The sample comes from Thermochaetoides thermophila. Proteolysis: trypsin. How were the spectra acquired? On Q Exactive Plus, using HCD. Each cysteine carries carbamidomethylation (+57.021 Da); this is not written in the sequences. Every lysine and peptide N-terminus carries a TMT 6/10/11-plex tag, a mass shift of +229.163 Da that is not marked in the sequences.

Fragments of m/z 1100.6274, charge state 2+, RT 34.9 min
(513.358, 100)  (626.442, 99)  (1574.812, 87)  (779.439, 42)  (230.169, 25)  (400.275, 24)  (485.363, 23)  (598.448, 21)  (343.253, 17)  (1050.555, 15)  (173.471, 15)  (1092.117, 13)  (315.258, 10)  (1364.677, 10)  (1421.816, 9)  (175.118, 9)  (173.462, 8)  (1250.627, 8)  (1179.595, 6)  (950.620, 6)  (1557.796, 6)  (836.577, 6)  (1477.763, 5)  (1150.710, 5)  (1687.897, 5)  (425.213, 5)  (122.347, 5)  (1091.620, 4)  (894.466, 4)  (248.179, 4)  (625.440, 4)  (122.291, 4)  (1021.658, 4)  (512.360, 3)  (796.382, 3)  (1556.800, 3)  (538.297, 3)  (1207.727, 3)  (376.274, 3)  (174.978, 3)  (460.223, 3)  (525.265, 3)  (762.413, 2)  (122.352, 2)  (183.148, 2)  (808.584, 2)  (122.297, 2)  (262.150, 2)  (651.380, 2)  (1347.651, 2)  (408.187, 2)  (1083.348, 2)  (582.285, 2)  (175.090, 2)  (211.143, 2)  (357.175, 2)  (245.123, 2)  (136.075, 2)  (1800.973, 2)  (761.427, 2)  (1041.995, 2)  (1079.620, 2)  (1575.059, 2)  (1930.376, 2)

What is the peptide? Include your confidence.
LGLIPLNAEGVDQLLYSR
Assignment confidence: 99%

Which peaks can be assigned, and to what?
513.36 = b3 | 626.44 = b4 | 1574.81 = y14 | 779.44 = y6 | 230.17 = tag ion | 400.28 = b2 | 485.36 = a3 | 598.45 = a4 | 343.25 = b1 | 1050.56 = y9 | 1092.12 = parent-NH3++ | 315.26 = a1 | 1364.68 = y12 | 1421.82 = b12 | 175.12 = y1 | 1250.63 = y11 | 1179.60 = y10 | 950.62 = b7 | 1557.80 = y14-NH3 | 836.58 = b6 | 1477.76 = y13 | 1150.71 = b9 | 1687.90 = y15 | 425.21 = y3 | 1091.62 = parent-H2O++ | 894.47 = y7 | 1021.66 = b8 | 1556.80 = y14-H2O | 538.30 = y4 | 1207.73 = b10 | 525.27 = internal PLNAE | 762.41 = y6-NH3 | 183.15 = internal IP-CO | 808.58 = a6 | 262.15 = y2 | 651.38 = y5 | 1347.65 = y12-NH3 | 408.19 = y3-NH3 | 582.29 = internal PLNAEG | 211.14 = internal IP | 357.18 = internal DQL | 245.12 = y2-NH3 | 136.08 = immonium Y | 1800.97 = y16 | 761.43 = y6-H2O

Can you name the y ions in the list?
y1, y2, y3, y4, y5, y6, y7, y9, y10, y11, y12, y13, y14, y15 and y16.

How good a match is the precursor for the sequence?
Computed m/z 1100.6306, giving -2.9 ppm error.